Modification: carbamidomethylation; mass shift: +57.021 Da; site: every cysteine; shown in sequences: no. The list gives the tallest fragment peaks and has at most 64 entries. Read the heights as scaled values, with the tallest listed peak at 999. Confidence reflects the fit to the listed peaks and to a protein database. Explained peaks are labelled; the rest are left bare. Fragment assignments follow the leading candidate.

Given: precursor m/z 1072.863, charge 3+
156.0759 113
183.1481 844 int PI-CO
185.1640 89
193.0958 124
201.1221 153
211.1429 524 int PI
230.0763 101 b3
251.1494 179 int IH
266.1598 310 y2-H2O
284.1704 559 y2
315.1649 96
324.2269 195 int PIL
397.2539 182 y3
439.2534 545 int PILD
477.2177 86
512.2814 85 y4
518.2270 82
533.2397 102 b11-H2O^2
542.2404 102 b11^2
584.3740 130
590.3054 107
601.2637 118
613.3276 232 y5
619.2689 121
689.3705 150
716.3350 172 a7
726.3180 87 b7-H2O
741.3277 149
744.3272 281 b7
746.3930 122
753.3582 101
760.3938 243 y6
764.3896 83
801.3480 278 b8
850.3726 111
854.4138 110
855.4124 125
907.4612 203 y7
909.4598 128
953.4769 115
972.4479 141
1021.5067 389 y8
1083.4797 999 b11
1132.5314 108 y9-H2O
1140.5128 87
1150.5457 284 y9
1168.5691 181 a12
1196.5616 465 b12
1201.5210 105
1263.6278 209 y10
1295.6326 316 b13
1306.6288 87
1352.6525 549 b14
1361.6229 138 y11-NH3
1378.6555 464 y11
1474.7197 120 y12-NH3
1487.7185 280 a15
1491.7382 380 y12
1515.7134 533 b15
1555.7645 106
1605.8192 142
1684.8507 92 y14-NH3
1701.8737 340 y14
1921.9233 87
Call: GGDITYHGPGQIVGYPILDLENFFTDIHK (confidence 99%)
Modifications: none
Elemental formula: C149H218N36O44
Backbone bonds with an ion: 19 of 28
Protein: Octanoyltransferase (lipB, A5FIL6)
Location: 89-117
Species: Flavobacterium johnsoniae
Precursor neutral mass: 3215.567 Da
Order not shown by the fragments: G1-D3, I4-H7, P9-Q11, P16-I17, H28-K29

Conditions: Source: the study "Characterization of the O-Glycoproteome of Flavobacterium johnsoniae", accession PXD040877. The biological source of the sample is Flavobacterium johnsoniae UW101. Experimental condition: strain: UW101; material: soluble fraction; extract: SDS-PAGE gel bands, trypsin digest. Digestion was done with trypsin. Acquisition was done on Orbitrap Fusion Lumos.